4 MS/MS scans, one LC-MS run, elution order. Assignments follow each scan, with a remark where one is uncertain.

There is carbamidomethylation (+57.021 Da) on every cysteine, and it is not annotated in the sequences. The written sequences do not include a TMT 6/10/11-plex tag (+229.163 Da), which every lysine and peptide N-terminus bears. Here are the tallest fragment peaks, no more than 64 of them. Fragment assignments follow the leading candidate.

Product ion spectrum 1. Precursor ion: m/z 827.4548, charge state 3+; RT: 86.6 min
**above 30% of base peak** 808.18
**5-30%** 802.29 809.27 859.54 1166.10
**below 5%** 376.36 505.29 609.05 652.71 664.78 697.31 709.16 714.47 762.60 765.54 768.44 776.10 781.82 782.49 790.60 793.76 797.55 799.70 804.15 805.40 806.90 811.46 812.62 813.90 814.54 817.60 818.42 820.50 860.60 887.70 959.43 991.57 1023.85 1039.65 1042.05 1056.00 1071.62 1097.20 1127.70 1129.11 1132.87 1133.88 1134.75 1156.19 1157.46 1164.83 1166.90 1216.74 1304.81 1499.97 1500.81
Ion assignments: no assignments
Proposed peptides: no reliable match

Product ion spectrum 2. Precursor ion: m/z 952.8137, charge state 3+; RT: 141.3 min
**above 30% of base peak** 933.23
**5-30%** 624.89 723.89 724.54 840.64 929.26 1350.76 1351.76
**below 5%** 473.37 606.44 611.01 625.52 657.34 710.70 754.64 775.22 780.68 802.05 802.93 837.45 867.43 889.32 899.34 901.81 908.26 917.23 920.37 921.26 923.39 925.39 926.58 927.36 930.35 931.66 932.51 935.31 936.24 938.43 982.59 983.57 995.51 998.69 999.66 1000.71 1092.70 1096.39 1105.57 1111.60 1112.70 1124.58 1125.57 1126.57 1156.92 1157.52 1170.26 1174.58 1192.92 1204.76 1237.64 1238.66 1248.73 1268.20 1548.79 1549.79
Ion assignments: no assignments
Proposed peptides: no confident match

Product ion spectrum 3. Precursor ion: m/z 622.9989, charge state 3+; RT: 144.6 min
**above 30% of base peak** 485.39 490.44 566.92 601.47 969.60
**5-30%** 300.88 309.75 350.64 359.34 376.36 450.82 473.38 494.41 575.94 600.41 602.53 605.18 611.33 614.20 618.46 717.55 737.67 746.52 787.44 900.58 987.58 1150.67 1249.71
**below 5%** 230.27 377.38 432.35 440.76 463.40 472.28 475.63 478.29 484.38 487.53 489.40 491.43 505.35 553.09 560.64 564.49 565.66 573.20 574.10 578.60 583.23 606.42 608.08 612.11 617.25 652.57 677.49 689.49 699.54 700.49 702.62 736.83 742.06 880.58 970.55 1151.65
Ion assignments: no assignments
Proposed peptides: unidentified

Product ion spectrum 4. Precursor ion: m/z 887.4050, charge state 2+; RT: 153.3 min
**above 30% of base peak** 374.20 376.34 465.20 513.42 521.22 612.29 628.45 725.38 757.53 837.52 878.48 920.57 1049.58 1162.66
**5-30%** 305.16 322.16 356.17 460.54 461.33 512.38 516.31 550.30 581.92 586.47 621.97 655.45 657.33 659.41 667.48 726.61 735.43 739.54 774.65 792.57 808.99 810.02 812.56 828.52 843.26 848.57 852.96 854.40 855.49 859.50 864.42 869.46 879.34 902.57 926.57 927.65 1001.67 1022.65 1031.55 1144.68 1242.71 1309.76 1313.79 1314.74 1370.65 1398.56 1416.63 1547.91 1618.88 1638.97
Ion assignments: no assignments
Proposed peptides: unknown

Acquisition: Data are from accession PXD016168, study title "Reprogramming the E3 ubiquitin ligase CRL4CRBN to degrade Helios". Taxon: Homo sapiens. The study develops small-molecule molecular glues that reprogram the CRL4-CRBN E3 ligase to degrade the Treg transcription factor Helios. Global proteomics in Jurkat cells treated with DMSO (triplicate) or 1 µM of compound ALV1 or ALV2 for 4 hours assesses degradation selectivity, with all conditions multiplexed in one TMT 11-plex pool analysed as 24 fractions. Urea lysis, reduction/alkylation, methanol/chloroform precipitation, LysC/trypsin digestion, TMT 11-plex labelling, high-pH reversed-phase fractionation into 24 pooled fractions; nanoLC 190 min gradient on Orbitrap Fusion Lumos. Sample details: run type: fraction series; strain: Jurkat; material: cells; health: T-cell acute lymphoblastic leukemia cell line; time: 4 hours; tmt channels: vehicle (DMSO) x3, ALV1 1 µM, ALV2 1 µM; fraction: 17. For digestion, trypsin was used. These are CID spectra acquired on Orbitrap Fusion Lumos. Fragment masses are of low resolution, good to about 0.5 m/z.